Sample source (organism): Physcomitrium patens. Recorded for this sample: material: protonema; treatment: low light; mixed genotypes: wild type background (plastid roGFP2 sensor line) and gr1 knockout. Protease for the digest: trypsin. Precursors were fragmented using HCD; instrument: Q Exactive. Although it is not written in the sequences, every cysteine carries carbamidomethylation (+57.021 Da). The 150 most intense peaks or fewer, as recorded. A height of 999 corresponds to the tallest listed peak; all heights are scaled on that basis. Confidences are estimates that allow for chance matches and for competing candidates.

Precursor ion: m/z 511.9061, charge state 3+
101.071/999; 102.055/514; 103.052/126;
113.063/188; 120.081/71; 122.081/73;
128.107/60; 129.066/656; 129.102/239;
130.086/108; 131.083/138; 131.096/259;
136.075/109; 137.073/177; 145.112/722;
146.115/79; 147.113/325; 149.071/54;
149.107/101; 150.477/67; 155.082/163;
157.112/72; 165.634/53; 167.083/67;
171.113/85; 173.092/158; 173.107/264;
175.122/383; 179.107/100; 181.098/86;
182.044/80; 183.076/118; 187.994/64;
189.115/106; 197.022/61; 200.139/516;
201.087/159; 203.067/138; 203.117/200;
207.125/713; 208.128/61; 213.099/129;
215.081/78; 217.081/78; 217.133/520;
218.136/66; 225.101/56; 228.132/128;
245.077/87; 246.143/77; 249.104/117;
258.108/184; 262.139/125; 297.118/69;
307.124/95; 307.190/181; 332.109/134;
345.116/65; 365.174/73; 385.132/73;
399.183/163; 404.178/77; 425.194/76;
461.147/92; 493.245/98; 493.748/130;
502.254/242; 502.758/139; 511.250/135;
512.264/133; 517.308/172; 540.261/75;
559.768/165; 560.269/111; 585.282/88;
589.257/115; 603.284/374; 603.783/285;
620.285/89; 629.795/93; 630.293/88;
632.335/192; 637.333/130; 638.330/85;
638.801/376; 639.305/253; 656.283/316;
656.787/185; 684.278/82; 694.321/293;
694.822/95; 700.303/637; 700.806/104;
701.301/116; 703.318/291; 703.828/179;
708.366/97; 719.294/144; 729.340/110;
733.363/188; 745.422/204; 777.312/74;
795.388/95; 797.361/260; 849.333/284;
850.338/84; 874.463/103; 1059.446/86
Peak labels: 147.113 [y1]; 262.139 [y2]; 517.308 [y4]; 632.335 [y5]; 745.422 [y6]; 874.463 [y7]; 502.254 [y8++]; 559.768 [y9++]; 603.284 [y10++]; 638.801 [y11++]; 703.318 [y12++]; 129.066 [b2]; 258.108 [b3]; 129.102 [y1-H2O]; 130.086 [y1-NH3]; 493.245 [y8-H2O++]; 629.795 [y11-H2O++]; 694.321 [y12-H2O++]; 101.071 [a2]; 332.109 [int SDE]; 461.147 [int SDEE]; 102.055 [imm E]; 502.758 [y8++ 13C]; 560.269 [y9++ 13C]; 603.783 [y10++ 13C]; 630.293 [y11-H2O++ 13C]; 639.305 [y11++ 13C]; 694.822 [y12-H2O++ 13C]
Top candidate: GAEASDEEIDRVDK 99%
Mods: none
Theoretical neutral mass: 1532.6954 Da
Mass error: +0.7 ppm
Bond coverage: 11 of 13
Protein match: Plastid lipid-associated protein/fibrillin conserved domain-containing protein (LOC112276023, A0A2K1IJI4)
Protein's organism: Physcomitrium patens
Neutral mass: 1532.696 Da